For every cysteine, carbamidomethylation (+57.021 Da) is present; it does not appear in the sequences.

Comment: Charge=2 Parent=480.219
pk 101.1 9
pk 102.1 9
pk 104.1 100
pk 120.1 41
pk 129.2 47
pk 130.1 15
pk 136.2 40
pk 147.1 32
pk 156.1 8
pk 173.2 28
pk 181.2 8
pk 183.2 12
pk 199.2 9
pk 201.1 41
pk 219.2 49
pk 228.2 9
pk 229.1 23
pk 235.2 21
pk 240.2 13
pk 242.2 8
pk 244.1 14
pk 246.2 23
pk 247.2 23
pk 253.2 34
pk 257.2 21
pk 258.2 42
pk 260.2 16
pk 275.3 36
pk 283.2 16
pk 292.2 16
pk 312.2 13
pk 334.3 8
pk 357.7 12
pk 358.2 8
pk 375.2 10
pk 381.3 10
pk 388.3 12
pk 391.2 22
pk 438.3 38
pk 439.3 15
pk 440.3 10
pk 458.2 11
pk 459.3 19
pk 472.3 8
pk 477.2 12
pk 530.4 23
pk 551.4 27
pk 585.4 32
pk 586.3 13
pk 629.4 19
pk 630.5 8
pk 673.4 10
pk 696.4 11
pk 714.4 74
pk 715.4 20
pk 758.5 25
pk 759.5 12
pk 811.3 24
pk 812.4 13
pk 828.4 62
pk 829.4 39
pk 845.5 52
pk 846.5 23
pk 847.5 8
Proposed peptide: MNEFYQK
Certainty: 99%
Modifications: none
Formula: C43H62N10O13S
From protein: Aspartate carbamoyltransferase catalytic subunit (pyrB, A9A2Q5)
Residues: 1-7
Precursor neutral mass: 958.423 Da
Fragment assignments: 147.1 -> y1, 275.3 -> y2, 438.3 -> y3, 585.4 -> y4, 714.4 -> y5, 357.7 -> y5(2+), 828.4 -> y6, 246.2 -> b2, 375.2 -> b3, 129.2 -> y1-H2O, 257.2 -> y2-H2O, 258.2 -> y2-NH3, 696.4 -> y5-H2O, 228.2 -> b2-H2O, 229.1 -> b2-NH3, 358.2 -> b3-NH3, 120.1 -> imm F, 136.2 -> imm Y, 439.3 -> y3+i, 586.3 -> y4+i, 715.4 -> y5+i, 829.4 -> y6+i

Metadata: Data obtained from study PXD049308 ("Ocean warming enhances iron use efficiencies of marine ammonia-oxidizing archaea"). Biological source: Nitrosopumilus maritimus SCM1. Mid-exponential cells; proteins extracted by modified bead-beating method, trypsin digested; LC-MS/MS on Dionex nanoLC coupled to Thermo Orbitrap Fusion. The sample: strain: SCM1; material: whole cells; medium: trace metal clean medium with 1 mM ammonia. Cleavage enzyme: trypsin. Acquired on Orbitrap Fusion. Fragment masses are of low resolution, good to about 0.5 m/z.